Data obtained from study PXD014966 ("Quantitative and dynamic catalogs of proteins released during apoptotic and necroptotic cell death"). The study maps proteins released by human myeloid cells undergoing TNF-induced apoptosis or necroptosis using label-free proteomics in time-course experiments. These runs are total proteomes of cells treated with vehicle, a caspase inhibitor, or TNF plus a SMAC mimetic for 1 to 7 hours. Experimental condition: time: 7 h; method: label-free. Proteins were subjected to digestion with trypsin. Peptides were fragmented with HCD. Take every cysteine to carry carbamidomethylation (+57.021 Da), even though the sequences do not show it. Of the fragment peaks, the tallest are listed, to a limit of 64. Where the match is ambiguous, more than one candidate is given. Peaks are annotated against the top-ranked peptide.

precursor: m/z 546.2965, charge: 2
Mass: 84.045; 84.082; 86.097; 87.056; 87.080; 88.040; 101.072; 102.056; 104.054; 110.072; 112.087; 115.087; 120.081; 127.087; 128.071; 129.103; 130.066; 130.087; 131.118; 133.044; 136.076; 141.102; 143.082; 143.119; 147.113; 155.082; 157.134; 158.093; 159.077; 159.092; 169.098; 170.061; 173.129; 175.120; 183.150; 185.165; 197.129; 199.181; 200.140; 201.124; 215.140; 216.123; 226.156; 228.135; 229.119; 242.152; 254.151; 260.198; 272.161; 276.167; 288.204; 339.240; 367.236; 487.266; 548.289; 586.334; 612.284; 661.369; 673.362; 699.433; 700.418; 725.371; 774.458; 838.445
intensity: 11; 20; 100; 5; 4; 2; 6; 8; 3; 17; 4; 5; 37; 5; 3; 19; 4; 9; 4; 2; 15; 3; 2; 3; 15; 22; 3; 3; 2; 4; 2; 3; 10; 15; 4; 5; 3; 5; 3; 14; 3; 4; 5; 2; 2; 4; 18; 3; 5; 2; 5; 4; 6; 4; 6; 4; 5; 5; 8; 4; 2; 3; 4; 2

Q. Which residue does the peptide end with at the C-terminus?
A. Residue: lysine (K).

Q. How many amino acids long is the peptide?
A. Number of residues: 10.

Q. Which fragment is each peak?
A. 147.11 is y1+, 612.28 is y5+, 725.37 is y6+, 838.45 is y7+, 155.08 is b2+, 254.15 is b3+, 367.24 is b4+, 129.10 is y1-H2O+, 130.09 is y1-NH3+, 548.29 is y5-CH4SO+, 661.37 is y6-CH4SO+, 774.46 is y7-CH4SO+, 127.09 is a2+, 226.16 is a3+, 339.24 is a4+, 84.08 is Imm-K-NH3, 86.10 is Imm-L/I, 87.06 is Imm-N, 104.05 is Imm-M, 120.08 is Imm-F

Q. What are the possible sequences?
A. PGVLLGFNM[+15.9949]K (confidence 90%)

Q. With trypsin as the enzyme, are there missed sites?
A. Zero.

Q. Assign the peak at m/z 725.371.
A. The peak at m/z 725.371 comes from y6+, that is, the last 6 residues (LGFNMK), charge 1+.

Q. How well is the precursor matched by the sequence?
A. Theoretical m/z 546.2995; mass error -5.5 ppm.